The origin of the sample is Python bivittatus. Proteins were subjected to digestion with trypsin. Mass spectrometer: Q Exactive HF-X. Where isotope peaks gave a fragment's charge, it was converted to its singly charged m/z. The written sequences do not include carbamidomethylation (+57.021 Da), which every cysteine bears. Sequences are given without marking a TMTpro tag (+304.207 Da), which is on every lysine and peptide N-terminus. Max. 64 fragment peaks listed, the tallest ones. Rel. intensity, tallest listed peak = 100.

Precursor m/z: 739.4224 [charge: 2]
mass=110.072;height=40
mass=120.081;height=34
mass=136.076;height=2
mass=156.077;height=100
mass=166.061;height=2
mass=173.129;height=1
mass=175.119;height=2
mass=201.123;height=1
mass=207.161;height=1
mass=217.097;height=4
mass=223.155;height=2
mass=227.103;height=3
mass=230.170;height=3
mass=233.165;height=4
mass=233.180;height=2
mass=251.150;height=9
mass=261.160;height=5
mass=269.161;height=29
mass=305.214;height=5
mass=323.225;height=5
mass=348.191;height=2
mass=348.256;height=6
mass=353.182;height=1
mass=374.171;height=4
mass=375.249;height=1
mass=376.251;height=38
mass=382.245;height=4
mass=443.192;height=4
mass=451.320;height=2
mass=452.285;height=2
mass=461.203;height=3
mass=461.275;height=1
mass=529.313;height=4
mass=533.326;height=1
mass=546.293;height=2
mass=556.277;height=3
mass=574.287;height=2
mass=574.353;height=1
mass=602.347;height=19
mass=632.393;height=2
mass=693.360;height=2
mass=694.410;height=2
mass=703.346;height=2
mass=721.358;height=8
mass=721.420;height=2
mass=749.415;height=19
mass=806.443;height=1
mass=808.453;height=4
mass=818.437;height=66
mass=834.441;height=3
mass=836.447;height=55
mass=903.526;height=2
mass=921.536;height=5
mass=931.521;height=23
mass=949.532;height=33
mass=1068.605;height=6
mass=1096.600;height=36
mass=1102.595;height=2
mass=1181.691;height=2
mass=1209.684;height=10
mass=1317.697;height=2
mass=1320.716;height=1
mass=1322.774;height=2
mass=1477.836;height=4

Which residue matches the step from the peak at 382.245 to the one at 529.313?
Difference 147.068, in line with phenylalanine (F) (residue mass 147.068).

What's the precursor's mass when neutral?
1476.830 Da [(m/z − 1.00728) × 2].

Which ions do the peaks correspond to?
imm. H = 110.072; imm. F = 120.081; y1 = 156.077; int. SI-CO = 173.129; int. SI = 201.123; int. PE = 227.103; int. IF-CO = 233.165; y2-H2O = 251.150; int. IF = 261.160; y2 = 269.161; whole tag = 305.214; int. FSI = 348.191; a1 = 348.256; int. PEF = 374.171; b1 = 376.251; y3 = 382.245; int. PEFS = 461.203; int. SIFI = 461.275; y4 = 529.313; int. PEFSI = 574.287; a3 = 574.353; b3 = 602.347; int. PEFSIF = 721.358; a4 = 721.420; b4 = 749.415; a5 = 808.453; b5-H2O = 818.437; b5 = 836.447; a6 = 921.536; b6-H2O = 931.521; b6 = 949.532; a7 = 1068.605; b7 = 1096.600; y9 = 1102.595; a8 = 1181.691; b8 = 1209.684; b9 = 1322.774; parent = 1477.836

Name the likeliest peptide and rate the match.
APEFSIFILH [0.99]

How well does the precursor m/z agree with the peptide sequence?
theoretical_mz=739.4223; error=+0.1 ppm.